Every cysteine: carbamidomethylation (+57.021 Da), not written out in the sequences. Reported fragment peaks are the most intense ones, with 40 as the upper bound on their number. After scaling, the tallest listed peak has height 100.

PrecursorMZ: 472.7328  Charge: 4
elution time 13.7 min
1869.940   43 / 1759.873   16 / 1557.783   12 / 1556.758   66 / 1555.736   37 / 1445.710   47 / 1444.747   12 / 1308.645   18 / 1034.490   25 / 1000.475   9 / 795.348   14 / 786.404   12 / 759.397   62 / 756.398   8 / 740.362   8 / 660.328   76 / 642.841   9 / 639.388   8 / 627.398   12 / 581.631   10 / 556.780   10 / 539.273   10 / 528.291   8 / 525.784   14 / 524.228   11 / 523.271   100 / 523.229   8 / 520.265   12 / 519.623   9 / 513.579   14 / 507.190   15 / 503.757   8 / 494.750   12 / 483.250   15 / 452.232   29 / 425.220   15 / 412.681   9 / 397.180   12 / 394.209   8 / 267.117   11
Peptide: QSVQHEEYKVHAYNR
Match probability: 99%
Modified residues: none | Precursor mass error: -0.1 ppm | Explained intensity: 53% | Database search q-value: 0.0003 | Protein's organism: Arabidopsis thaliana | Measured neutral mass: 1886.902 Da | Stretches of unproven order: S2-Q4, Y8-K9, Y13-R15
Labelled peaks: {"b(4)-H2O": 425.22, "y(3)": 452.23, "y(4)": 523.27, "y(8)²⁺": 525.78, "y(5)": 660.33, "y(6)": 759.40, "y(10)": 1308.65, "y(11)": 1445.71, "y(12)-NH3": 1556.76, "y(14)": 1759.87}

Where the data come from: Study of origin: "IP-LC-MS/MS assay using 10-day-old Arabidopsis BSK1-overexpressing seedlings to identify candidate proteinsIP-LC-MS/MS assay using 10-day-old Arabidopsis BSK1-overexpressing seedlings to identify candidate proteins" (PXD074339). Origin (species): Arabidopsis thaliana. Peptides were produced with trypsin as the protease. Mass spectrometer timsTOF Pro, fragmentation CID.